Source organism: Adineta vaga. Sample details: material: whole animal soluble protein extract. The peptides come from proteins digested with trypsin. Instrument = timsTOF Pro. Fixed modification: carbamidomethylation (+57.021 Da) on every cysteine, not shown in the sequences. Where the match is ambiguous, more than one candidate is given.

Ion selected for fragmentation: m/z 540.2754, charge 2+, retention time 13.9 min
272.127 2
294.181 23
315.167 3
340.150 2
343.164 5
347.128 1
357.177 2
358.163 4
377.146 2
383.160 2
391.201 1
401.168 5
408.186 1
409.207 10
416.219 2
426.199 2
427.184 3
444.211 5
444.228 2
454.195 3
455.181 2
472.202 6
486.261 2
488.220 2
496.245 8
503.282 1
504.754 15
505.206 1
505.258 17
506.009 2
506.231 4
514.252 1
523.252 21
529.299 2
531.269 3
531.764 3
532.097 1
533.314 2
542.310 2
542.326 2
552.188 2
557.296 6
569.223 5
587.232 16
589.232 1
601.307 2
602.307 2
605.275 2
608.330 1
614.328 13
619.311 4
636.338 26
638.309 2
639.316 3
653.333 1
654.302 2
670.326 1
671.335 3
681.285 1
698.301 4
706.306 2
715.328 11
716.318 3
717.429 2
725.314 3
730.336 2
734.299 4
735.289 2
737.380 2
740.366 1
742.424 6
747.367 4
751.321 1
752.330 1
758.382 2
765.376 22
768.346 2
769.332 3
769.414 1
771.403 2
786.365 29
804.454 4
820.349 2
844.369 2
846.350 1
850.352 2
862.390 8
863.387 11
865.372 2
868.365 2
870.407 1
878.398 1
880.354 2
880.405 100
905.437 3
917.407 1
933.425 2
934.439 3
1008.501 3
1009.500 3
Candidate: AKDELNDFK
Probability correct: 99%
Other possibilities: none close
Modifications: none
Error: +6.3 ppm
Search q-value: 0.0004
Neutral mass: 1078.536 Da
What each peak is:
294.181,y2
315.167,b3
340.150,int. DEL-H2O
343.164,int. LND
357.177,int. ELN
358.163,int. DEL
377.146,int. NDF
391.201,y3-H2O
409.207,y3
426.199,b4-H2O
427.184,b4-NH3
444.211,b4
472.202,int. DELN
496.245,y8-NH3(2+)
504.754,y8(2+)
505.258,y8(2+) iso1
506.231,y4-NH3
523.252,y4
529.299,a5
531.269,p-H2O(2+)
531.764,p-NH3(2+)
557.296,b5
619.311,y5-NH3
636.338,y5
653.333,b6-H2O
654.302,b6-NH3
671.335,b6
747.367,y6-H2O
765.376,y6
768.346,b7-H2O
769.332,b7-NH3
786.365,b7
862.390,y7-H2O
863.387,y7-NH3
880.405,y7
905.437,a8
933.425,b8
1008.501,y8
1009.500,y8 iso1